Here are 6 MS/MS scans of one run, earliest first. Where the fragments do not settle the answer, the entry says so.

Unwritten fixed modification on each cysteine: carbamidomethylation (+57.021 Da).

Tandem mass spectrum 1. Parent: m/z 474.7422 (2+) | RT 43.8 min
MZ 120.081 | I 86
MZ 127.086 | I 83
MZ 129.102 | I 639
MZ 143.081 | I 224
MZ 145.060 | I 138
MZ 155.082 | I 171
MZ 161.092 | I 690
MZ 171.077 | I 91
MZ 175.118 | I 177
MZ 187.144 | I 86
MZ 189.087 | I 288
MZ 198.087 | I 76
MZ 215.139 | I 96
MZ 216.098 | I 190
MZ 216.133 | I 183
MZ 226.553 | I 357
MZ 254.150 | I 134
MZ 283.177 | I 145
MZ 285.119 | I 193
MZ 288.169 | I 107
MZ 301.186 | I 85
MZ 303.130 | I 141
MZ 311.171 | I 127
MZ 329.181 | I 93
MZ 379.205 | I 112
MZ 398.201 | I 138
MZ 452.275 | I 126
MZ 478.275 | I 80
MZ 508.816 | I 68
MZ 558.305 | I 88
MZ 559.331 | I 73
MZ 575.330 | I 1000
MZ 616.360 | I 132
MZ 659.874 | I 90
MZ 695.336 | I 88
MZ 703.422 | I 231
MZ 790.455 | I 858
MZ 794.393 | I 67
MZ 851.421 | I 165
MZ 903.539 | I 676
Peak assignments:
ion	m/z
y6	695.336
y8	851.421
b2	155.082
b3	254.150
y1-H2O	129.102
a2	127.086
imm(F)	120.081
Putative peptide: PGVFDQTGK (tentative)

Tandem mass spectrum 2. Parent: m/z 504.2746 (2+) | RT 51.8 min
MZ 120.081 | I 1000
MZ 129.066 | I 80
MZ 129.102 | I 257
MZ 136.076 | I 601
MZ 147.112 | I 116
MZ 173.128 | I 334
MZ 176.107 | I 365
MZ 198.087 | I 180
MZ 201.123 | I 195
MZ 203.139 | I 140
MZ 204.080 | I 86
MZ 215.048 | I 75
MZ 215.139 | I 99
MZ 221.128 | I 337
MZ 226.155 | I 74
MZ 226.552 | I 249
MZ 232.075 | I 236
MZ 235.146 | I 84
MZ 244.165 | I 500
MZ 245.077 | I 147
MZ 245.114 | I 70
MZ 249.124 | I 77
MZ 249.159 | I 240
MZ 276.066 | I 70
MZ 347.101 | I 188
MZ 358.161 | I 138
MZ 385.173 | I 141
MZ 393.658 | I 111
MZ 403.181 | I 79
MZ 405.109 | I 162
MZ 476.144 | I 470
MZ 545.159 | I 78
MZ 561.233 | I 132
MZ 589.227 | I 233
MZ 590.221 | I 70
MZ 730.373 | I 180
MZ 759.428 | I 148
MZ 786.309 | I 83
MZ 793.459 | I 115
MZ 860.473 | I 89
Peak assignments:
ion	m/z
y1	147.112
y2	244.165
y7	759.428
y8	860.473
b2	249.124
y1-H2O	129.102
y2-H2O	226.155
a2	221.128
internal SDIS	403.181
imm(F)	120.081
Putative peptide: FTSDISIPK (fair)

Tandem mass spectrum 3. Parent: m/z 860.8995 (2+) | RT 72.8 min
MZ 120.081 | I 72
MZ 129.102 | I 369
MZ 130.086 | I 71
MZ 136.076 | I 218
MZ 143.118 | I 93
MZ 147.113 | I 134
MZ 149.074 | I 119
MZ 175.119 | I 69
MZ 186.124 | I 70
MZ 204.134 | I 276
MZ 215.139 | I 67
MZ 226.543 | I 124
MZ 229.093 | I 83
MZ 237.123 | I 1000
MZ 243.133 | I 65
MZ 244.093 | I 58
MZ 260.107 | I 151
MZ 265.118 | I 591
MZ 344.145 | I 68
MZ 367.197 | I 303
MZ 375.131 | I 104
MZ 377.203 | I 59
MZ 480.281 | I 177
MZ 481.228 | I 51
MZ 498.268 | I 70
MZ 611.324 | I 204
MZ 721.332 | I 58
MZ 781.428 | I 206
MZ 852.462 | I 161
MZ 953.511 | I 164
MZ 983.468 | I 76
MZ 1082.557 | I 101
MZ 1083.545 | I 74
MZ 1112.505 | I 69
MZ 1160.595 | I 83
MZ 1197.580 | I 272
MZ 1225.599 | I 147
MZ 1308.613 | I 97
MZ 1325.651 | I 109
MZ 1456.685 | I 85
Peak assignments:
ion	m/z
y1	147.113
y2	204.134
y3	367.197
y4	480.281
y5	611.324
y7	781.428
y8	852.462
y9	953.511
y10	1082.557
y11	1197.580
y12	1325.651
y13	1456.685
b2	265.118
y1-H2O	129.102
y1-NH3	130.086
y2-H2O	186.124
y12-NH3	1308.613
a2	237.123
internal QD	244.093
internal MQ	260.107
internal MQD	375.131
imm(Y)	136.076
Putative peptide: TYMQDETAGIMLYGK (firm)
Modified residues: none; Formula: C75H117N17O25S2; Peptide ends: one end was not made by the enzyme

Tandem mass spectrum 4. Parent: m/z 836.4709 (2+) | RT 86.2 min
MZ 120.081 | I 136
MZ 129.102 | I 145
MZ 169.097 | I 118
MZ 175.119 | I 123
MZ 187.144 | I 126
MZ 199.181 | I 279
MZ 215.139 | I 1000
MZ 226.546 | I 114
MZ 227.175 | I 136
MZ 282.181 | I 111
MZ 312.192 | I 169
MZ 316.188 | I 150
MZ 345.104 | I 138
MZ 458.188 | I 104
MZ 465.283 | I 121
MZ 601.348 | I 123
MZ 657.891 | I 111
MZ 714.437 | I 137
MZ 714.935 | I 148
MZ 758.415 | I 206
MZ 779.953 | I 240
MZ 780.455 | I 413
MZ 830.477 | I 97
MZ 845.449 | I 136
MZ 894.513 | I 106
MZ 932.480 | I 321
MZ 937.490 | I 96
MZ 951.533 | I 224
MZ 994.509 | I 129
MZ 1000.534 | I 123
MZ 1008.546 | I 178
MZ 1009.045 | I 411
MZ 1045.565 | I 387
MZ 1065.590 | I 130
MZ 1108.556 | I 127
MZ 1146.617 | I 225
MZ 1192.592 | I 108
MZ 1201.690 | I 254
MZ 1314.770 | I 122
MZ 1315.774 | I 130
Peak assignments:
ion	m/z
y2	215.139
y3	316.188
b8	830.477
b10	1045.565
b11	1146.617
b3-NH3	282.181
internal TPI	312.192
imm(F)	120.081
Putative peptide: KLGFDLGVSQTPITPV (good)
Modified residues: none; Formula: C77H126N18O23; Peptide ends: one end was not made by the enzyme

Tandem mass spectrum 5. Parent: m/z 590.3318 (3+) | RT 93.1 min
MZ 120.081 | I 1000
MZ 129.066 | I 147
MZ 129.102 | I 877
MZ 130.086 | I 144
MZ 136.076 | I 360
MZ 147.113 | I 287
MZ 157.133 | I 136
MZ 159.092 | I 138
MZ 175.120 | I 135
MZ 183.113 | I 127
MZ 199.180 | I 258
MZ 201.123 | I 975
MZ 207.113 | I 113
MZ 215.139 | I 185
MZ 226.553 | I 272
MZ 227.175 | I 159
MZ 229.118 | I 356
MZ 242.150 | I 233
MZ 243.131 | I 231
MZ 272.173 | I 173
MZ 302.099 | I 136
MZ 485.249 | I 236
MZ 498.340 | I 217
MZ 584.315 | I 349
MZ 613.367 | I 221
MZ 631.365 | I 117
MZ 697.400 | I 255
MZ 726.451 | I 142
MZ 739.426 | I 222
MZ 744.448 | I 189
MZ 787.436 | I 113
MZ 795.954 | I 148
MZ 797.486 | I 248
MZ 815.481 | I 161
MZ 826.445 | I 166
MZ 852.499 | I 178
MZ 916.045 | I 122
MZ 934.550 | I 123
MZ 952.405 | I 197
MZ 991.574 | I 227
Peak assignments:
ion	m/z
y1	147.113
y5	631.365
y6	744.448
y7	815.481
b4	485.249
b4 2+	243.131
b5	584.315
b6	697.400
b7	826.445
y1-H2O	129.102
y1-NH3	130.086
y5-H2O	613.367
y6-H2O	726.451
y7-H2O	797.486
Putative peptide: RAQQ(deam)VLEQAIELLEK (tentative); alternatively RAQ(deam)QVLEQAIELLEK (tentative)

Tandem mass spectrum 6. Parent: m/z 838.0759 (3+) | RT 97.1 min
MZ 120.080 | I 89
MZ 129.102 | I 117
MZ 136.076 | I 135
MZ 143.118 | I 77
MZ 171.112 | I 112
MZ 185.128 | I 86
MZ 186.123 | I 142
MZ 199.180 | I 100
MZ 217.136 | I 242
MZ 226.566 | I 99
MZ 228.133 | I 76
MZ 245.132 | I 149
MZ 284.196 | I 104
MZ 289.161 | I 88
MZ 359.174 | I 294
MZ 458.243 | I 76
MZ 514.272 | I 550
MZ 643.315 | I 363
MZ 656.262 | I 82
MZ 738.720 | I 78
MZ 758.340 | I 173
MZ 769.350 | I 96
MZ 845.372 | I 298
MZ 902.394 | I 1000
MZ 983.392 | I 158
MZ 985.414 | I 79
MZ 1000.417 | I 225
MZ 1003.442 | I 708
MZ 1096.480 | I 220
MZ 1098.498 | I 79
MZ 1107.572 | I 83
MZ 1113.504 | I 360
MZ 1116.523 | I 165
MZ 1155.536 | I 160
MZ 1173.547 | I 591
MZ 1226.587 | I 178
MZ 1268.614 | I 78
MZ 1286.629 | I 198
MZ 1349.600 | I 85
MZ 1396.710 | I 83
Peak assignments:
ion	m/z
y3	289.161
y5	514.272
y6	643.315
y7	758.340
y8	845.372
y9	902.394
y10	1003.442
y11	1116.523
y12	1173.547
y13	1286.629
b2	245.132
b3	359.174
b4	458.243
b9	1000.417
b10	1113.504
b11	1226.587
y12-H2O	1155.536
y13-H2O	1268.614
b9-NH3	983.392
b10-NH3	1096.480
a2	217.136
internal IG-CO	143.118
internal IG	171.112
internal AI	185.128
internal LN	228.133
internal IIG	284.196
Putative peptide: MLNVGD(-h2o)W(ox)DAIIIGLTGSDEPQGGR (good)
Modified residues: dehydration on D6 and oxidation on W7; Formula: C108H170N30O37S

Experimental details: In terms of species, the sample is from Fervidobacterium pennivorans DSM 9078. The sample: strain: DSM 9078; genome: CP003260. The proteins had been digested by trypsin. These spectra were measured on Orbitrap Exploris 480.